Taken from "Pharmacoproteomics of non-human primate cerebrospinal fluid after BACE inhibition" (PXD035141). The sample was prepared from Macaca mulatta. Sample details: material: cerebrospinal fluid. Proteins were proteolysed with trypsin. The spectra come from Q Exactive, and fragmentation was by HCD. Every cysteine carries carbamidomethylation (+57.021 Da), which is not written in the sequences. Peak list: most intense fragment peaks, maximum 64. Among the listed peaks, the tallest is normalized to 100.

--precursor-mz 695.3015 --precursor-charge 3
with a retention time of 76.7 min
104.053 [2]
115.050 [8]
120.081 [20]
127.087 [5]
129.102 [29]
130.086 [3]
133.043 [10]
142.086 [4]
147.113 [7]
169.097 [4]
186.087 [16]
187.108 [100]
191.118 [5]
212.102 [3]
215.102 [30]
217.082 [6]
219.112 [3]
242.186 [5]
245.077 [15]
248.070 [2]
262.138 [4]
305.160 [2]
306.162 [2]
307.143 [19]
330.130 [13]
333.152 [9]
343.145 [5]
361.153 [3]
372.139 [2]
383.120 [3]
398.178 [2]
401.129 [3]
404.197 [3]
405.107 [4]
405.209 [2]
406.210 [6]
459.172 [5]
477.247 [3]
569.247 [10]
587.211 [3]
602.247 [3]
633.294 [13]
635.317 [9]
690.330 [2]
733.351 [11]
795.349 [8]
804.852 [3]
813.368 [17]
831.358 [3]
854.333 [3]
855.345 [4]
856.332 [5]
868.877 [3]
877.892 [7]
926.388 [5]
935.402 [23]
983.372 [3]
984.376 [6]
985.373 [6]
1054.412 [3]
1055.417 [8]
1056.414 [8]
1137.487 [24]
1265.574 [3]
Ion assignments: {"y1+ +K": 147.11, "y2+ +C": 307.14, "y3+ +V": 406.21, "y4+ +A": 477.25, "y6+ +GT": 635.32, "y7+ +C": 795.35, "y7++": 398.18, "y8+ +M": 926.39, "y10+ +PN": 1137.49, "y10++": 569.25, "y11+ +K": 1265.57, "y11++": 633.29, "y13++ +SL": 733.35, "y14++ +C": 813.37, "y15++ +E": 877.89, "y16++ +D": 935.40, "b2+ +DV": 215.10, "b3+ +D": 330.13, "b4+ +E": 459.17, "y1-H2O+": 129.10, "y1-NH3+": 130.09, "y14-NH3++": 804.85, "y15-H2O++": 868.88, "a2+": 187.11, "int PN": 212.10, "int DE-CO": 217.08, "int LK": 242.19, "int DE": 245.08, "int CS": 248.07, "int PNM": 343.15, "int CSL": 361.15, "int DEC": 405.11, "immonium M": 104.05, "immonium C(cam)": 133.04}
Candidate sequences: {"DVDECSLKPNMCGTAVCK": 0.99}
Modified residues: only the fixed ones; Chemical formula: C82H138N24O31S4; Monoisotopic mass: 2082.8843 Da; Intensity explained: 73%; Backbone bonds with an ion: 13 of 17; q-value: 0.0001; Neutral mass: 2082.883 Da; Order taken from the database: D1-V2, S6-L7, P9-N10, G13-T14